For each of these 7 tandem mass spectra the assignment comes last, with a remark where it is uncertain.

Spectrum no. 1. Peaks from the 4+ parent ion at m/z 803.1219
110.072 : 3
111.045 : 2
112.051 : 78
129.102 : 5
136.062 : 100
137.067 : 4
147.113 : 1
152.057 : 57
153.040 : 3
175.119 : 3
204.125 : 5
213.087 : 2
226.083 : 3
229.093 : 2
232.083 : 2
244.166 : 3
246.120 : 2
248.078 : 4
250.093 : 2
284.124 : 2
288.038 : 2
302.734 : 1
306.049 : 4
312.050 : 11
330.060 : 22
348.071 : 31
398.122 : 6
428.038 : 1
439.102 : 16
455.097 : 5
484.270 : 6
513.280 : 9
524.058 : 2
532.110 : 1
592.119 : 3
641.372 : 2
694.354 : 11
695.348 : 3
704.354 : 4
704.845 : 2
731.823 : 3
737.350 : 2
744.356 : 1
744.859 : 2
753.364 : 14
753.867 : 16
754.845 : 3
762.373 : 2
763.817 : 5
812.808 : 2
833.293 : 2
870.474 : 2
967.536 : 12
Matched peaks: 175.12 -> y1, 229.09 -> b3, 484.27 -> y9(2+), 513.28 -> y5, 641.37 -> y6, 762.37 -> y21(3+), 870.47 -> y8, 967.54 -> y9
Possible peptides:
- GGNQESTYSNRPKTGDPDAS[+79.9663]VPTQKPSGPR at M+1, probability 15%
- GGNQESTY[+79.9663]SNRPKTGDPDASVPTQKPSGPR at M+1, probability 15%
- GGNQES[+79.9663]TYSNRPKTGDPDASVPTQKPSGPR at M+1, probability 10%
- GGNQESTYS[+79.9663]NRPKTGDPDASVPTQKPSGPR at M+1, probability 5%
Positional isomers that this scan does not fully resolve.

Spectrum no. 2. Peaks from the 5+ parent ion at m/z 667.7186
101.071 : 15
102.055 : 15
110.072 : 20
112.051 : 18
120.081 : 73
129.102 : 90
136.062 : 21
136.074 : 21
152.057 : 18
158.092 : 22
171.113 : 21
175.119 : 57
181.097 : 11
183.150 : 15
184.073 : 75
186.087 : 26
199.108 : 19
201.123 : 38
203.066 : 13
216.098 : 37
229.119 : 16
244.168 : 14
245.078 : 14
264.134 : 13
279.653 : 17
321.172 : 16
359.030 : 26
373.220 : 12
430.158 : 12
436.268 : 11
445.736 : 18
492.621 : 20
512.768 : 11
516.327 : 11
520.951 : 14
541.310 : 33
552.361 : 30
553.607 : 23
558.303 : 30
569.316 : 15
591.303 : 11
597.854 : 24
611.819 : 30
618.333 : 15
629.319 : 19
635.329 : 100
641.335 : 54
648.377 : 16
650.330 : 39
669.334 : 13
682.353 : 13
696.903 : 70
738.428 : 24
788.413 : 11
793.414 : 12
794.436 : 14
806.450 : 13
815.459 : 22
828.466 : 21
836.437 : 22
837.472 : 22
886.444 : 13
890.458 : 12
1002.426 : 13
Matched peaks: 101.07 -> Imm-Q, 102.06 -> Imm-E, 158.09 -> a2, 175.12 -> y1, 186.09 -> b2, 430.16 -> b4, 541.31 -> y10(2+), 591.30 -> y16(3+), 597.85 -> y11(2+), 648.38 -> y12(2+), 696.90 -> y13(2+), 738.43 -> y14-H3PO4(2+), 837.47 -> y16-H3PO4(2+)
Possible peptides:
- NADEMGDSVSDLSQLPTT[+79.9663]PTISTRPGPTPLR at M+1, probability 80%
- NADEMGDSVSDLSQLPT[+79.9663]TPTISTRPGPTPLR at M+1, probability 5%
Positional isomers that this scan does not fully resolve.
Protein: Translation initiation factor eIF2B subunit beta (NCU08952, Q1K6L3) | Position in protein: 109-139

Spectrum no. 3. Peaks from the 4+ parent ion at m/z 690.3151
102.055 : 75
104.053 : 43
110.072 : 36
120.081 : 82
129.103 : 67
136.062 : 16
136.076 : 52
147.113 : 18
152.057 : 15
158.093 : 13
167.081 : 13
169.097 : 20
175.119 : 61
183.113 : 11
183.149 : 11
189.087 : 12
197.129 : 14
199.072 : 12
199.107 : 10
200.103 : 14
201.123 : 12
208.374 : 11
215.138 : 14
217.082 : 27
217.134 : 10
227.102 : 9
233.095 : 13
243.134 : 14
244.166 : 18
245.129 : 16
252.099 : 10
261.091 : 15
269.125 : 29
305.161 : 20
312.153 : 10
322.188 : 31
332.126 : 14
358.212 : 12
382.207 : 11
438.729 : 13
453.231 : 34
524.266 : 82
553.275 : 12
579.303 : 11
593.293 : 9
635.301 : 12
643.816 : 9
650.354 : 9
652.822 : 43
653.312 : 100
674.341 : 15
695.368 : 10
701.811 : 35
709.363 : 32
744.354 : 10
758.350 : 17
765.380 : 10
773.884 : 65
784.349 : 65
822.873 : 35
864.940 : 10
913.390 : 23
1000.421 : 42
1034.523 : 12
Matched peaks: 102.06 -> Imm-E, 104.05 -> Imm-M, 110.07 -> Imm-H, 120.08 -> Imm-F, 158.09 -> y1-NH3, 175.12 -> y1, 183.11 -> internal-IS-H2O, 189.09 -> internal-ST, 199.07 -> internal-SE-H2O, 200.10 -> b2, 201.12 -> internal-IS, 215.14 -> internal-EL-CO, 217.08 -> internal-SE, 233.10 -> internal-EM-CO, 243.13 -> internal-EL, 261.09 -> internal-EM, 269.13 -> b3-H3PO4, 305.16 -> y2-NH3, 322.19 -> y2, 332.13 -> internal-MEA, 382.21 -> b4-H3PO4, 453.23 -> y3, 524.27 -> y4, 635.30 -> y5-H2O, 652.82 -> b13-H3PO4(2+), 653.31 -> y5, 701.81 -> b13(2+), 709.36 -> b14-H3PO4(2+), 758.35 -> b14(2+), 773.88 -> b15-H3PO4(2+), 784.35 -> y6, 822.87 -> b15(2+), 913.39 -> y7, 1000.42 -> y8
Possible peptides:
- AQS[+79.9663]LAGHRPSSTELEISEMEAMFR at M+1, probability 65%
- AQSLAGHRPS[+79.9663]STELEISEMEAMFR at M+1, probability 15%
- AQSLAGHRPSS[+79.9663]TELEISEMEAMFR at M+1, probability 15%
Positional isomers that this scan does not fully resolve.
Protein: Uncharacterized protein (NCU02272, Q7S594) | Position in protein: 344-367

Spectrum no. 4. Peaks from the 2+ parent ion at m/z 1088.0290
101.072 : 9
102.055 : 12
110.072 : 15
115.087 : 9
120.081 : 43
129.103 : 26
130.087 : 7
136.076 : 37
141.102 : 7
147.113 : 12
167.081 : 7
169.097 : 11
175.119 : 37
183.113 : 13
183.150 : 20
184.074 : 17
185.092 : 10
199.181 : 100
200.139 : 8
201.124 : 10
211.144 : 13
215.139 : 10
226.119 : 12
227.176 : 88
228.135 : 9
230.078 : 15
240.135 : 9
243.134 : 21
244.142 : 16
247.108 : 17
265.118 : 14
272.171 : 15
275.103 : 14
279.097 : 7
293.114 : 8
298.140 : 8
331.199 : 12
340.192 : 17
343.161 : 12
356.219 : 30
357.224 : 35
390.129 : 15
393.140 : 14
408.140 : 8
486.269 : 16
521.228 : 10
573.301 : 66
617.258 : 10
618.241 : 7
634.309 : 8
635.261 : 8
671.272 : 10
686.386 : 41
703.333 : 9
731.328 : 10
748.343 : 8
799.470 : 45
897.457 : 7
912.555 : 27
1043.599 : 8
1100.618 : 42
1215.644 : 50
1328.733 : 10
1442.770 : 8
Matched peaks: 102.06 -> Imm-E, 136.08 -> Imm-Y, 175.12 -> y1, 183.11 -> internal-LS-H2O, 199.18 -> a2, 200.14 -> internal-NI-CO, 201.12 -> internal-LS, 215.14 -> internal-LE-CO, 227.18 -> b2, 228.14 -> internal-NI, 230.08 -> internal-DN, 243.13 -> internal-LE, 244.14 -> y2-H3PO4, 265.12 -> internal-EY-CO, 275.10 -> internal-EY-H2O, 279.10 -> internal-YD, 293.11 -> internal-EY, 343.16 -> internal-DNI, 356.22 -> b3, 357.22 -> y3-H3PO4, 390.13 -> internal-EYD-H2O, 393.14 -> internal-YDN, 408.14 -> internal-EYD, 486.27 -> y4-H3PO4, 521.23 -> internal-LEYD, 573.30 -> y5-H3PO4, 634.31 -> b5, 671.27 -> y5, 686.39 -> y6-H3PO4, 731.33 -> b6-NH3, 799.47 -> y7-H3PO4, 912.56 -> y8-H3PO4, 1043.60 -> y9-H3PO4, 1100.62 -> y10-H3PO4, 1215.64 -> y11-H3PO4, 1328.73 -> y12-H3PO4, 1442.77 -> y13-H3PO4
Possible peptides:
- LLEYDNIDGMILLSELS[+79.9663]R at M+1, probability 99%
Protein: Eukaryotic translation initiation factor 2 subunit alpha (NCU08277, Q7S8J0) | Position in protein: 36-53 | Stretches of unproven order: Y4-D5, N6-L13, S14-S17

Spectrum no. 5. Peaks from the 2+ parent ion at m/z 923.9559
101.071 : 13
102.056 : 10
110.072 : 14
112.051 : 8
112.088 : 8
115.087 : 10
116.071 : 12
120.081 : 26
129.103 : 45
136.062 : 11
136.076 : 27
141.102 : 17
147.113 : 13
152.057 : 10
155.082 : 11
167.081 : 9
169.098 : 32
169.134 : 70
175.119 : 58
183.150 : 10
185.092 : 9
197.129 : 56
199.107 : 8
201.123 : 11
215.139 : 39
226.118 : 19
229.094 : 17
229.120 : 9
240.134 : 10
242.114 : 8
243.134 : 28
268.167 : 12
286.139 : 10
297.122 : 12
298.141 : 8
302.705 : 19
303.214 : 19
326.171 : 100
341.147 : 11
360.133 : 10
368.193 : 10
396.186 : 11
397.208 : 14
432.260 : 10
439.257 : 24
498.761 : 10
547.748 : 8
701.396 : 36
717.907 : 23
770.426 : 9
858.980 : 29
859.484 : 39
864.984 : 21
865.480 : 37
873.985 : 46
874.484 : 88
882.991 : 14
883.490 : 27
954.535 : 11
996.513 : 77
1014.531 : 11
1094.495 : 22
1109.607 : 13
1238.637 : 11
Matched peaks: 102.06 -> a1, 112.09 -> Imm-R-NH3, 175.12 -> y1, 215.14 -> a2, 243.13 -> b2, 268.17 -> internal-APV, 303.21 -> y2, 326.17 -> internal-PVE, 397.21 -> internal-APVE, 432.26 -> y3, 439.26 -> internal-PVEL, 498.76 -> y9-H3PO4(2+), 547.75 -> y9(2+), 701.40 -> y6, 996.51 -> y9-H3PO4, 1094.50 -> y9, 1238.64 -> y11-H3PO4
Possible peptides:
- ELAPVELPES[+79.9663]PTAEKR at M+1, probability 98%
Protein: Dopey domain-containing protein (NCU09219, Q7S3A1) | Position in protein: 1053-1068 | Stretches of unproven order: E1-L2, A3-L7, P8-S10, P11-A13

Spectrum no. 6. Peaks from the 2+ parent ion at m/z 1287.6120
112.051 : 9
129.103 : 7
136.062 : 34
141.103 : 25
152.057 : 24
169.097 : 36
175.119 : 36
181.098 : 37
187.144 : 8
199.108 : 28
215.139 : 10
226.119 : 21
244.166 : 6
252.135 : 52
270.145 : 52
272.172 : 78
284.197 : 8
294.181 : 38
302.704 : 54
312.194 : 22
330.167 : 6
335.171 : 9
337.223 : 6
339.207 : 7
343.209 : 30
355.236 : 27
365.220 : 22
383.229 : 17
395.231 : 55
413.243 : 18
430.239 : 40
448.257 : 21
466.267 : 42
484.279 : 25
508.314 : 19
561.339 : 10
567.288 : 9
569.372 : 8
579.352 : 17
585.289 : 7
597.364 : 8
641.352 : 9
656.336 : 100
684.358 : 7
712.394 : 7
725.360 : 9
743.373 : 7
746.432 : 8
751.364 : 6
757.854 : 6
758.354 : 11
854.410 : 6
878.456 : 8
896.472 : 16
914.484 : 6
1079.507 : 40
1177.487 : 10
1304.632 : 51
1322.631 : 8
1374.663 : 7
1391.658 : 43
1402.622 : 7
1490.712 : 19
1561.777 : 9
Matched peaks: 141.10 -> a2, 169.10 -> b2, 175.12 -> y1, 181.10 -> internal-PT-H2O, 187.14 -> internal-TI-CO, 199.11 -> internal-PT, 215.14 -> internal-TI, 226.12 -> internal-PQ, 252.14 -> b3-H2O, 270.15 -> b3, 272.17 -> y2, 294.18 -> internal-PTI-H2O, 312.19 -> internal-PTI, 330.17 -> internal-TID, 343.21 -> y3, 355.24 -> a4, 365.22 -> b4-H2O, 383.23 -> b4, 413.24 -> internal-PTIT, 430.24 -> y4, 466.27 -> b5-H2O, 484.28 -> b5, 579.35 -> b6-H2O, 597.36 -> b6, 641.35 -> internal-PTITID, 656.34 -> y6, 712.39 -> b7, 725.36 -> y7-H3PO4, 896.47 -> b9-H2O, 914.48 -> b9, 1079.51 -> y10-H3PO4, 1177.49 -> y10, 1304.63 -> y12-H3PO4, 1391.66 -> y13-H3PO4, 1490.71 -> y14-H3PO4
Possible peptides:
- APTITIDTTAVSPQPQES[+79.9663]PESAPR at M+1, probability 99%
Protein: Calcium-transporting ATPase (nca-2, Q1K6I5) | Position in protein: 23-46 | Stretches of unproven order: A1-P2, A10-Q14, P15-S18, P19-E20

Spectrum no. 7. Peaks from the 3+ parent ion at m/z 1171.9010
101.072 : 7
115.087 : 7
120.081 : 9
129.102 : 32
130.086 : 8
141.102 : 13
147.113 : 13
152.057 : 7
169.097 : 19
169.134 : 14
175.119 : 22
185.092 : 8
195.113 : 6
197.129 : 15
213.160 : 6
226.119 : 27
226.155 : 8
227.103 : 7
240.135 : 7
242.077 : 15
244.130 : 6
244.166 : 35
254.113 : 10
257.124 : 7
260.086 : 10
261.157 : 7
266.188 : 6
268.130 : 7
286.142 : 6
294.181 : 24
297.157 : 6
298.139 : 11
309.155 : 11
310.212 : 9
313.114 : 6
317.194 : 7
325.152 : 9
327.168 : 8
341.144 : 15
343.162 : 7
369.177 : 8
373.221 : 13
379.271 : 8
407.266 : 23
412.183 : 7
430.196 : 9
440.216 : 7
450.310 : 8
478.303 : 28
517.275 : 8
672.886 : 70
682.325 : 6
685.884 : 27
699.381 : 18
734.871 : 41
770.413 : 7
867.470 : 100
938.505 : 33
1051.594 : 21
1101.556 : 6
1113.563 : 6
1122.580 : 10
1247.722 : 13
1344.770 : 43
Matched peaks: 101.07 -> Imm-Q, 120.08 -> Imm-F, 141.10 -> internal-AP-CO, 169.10 -> internal-AP, 169.13 -> internal-PV-CO, 175.12 -> y1, 185.09 -> internal-PS, 195.11 -> internal-PP, 197.13 -> internal-PV, 213.16 -> internal-VL, 226.12 -> internal-PQ, 240.14 -> internal-APA, 242.08 -> b3-H2O, 244.13 -> internal-GSV, 260.09 -> b3, 294.18 -> internal-PPV, 309.16 -> internal-TPQ-H2O, 310.21 -> internal-PVL, 327.17 -> internal-TPQ, 341.14 -> b4-H2O, 343.16 -> internal-PSSA, 373.22 -> y3, 407.27 -> internal-PPVL, 412.18 -> b5-H2O, 430.20 -> b5, 440.22 -> internal-PSSAP, 478.30 -> internal-PPVLA, 672.89 -> y13(2+), 699.38 -> y6, 770.41 -> y7, 867.47 -> y8, 938.51 -> y9, 1051.59 -> y10, 1113.56 -> y22-NH3(2+), 1247.72 -> y12, 1344.77 -> y13
Possible peptides:
- DGSVAPS[+79.9663]TITNFTETPQPSSAPPVLAPAPTQPTR at M+1, probability 30%
- DGSVAPST[+79.9663]ITNFTETPQPSSAPPVLAPAPTQPTR at M+1, probability 20%
- DGSVAPSTITNFTET[+79.9663]PQPSSAPPVLAPAPTQPTR at M+1, probability 10%
- DGSVAPSTIT[+79.9663]NFTETPQPSSAPPVLAPAPTQPTR at M+1, probability 10%
Positional isomers that this scan does not fully resolve.

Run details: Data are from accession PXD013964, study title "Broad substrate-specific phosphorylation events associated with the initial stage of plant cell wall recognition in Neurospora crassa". The origin of the sample is Neurospora crassa. Enzyme used for proteolysis: trypsin. MS instrument: Q Exactive.